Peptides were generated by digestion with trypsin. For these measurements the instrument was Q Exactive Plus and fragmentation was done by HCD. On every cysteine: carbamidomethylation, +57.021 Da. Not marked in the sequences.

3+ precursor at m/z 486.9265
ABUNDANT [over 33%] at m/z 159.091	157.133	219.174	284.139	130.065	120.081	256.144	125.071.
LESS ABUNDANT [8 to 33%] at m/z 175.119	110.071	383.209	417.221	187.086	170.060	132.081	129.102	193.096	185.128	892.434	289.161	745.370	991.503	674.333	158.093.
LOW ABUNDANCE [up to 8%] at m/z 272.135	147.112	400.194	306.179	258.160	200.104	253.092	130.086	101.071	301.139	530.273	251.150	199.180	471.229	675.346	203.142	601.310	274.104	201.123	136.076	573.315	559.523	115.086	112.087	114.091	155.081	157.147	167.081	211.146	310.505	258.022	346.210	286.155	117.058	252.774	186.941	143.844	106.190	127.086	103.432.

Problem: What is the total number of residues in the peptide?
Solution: 12 residues in total.

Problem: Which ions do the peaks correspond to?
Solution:
Imm-Q 101.07
Imm-R-NH3 112.09
Imm-F 120.08
a2 157.13
y1-NH3 158.09
Imm-W 159.09
y1 175.12
b2 185.13
int. AQ 200.10
int. PW-CO 256.14
int. WV-CO 258.16
y2-NH3 272.14
int. PW 284.14
int. WV 286.16
y2 289.16
int. PWV 383.21
y3-NH3 400.19
y3 417.22
y4-NH3 471.23
int. PWVF 530.27
int. PWVFA 601.31
y5 674.33
y6 745.37
y7 892.43
y8 991.50

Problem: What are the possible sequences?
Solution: {"AIPWVFAWAQNR": "high"}

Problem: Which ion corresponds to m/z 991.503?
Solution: m/z 991.503 corresponds to y8, i.e. the last 8 residues (VFAWAQNR), charge 1+.

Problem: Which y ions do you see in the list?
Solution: y1, y2, y3, y5, y6, y7 and y8.